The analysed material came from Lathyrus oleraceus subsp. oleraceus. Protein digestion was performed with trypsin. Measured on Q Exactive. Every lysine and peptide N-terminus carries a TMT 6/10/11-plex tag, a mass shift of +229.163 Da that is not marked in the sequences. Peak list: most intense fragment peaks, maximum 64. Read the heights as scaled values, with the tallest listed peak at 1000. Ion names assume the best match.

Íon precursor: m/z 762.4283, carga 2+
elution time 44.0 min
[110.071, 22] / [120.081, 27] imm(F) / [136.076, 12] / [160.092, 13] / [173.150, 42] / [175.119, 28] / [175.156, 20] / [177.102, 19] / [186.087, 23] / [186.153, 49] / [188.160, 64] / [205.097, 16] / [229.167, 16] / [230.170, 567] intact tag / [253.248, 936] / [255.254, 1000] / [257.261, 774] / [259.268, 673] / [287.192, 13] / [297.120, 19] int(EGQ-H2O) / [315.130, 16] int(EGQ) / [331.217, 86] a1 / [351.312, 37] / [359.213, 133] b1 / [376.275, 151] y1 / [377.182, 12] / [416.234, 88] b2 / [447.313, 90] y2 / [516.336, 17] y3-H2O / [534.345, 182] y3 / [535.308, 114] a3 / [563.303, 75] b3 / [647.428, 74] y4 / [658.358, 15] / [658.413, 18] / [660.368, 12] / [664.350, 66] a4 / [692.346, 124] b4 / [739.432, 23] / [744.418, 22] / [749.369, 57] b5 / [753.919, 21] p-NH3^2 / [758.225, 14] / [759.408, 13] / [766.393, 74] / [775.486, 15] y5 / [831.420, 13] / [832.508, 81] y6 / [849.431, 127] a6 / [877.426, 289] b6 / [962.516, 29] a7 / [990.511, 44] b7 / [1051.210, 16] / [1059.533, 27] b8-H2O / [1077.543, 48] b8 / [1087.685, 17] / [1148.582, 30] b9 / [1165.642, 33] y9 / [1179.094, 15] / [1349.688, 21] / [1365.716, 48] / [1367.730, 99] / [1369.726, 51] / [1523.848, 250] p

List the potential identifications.
EGFEGQISAK
Assignment confidence: 99%
Alternatives: nothing close

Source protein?
Proteasome subunit alpha type (KIW84_010262, A0A9D4YJD4, Pisum sativum), residues 197 to 206.

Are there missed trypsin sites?
No missed cleavages.

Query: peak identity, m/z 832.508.
The peak at m/z 832.508 comes from y6, that is, the last 6 residues (GQISAK), charge 1+.

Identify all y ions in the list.
y1, y2, y3, y4, y5, y6 and y9.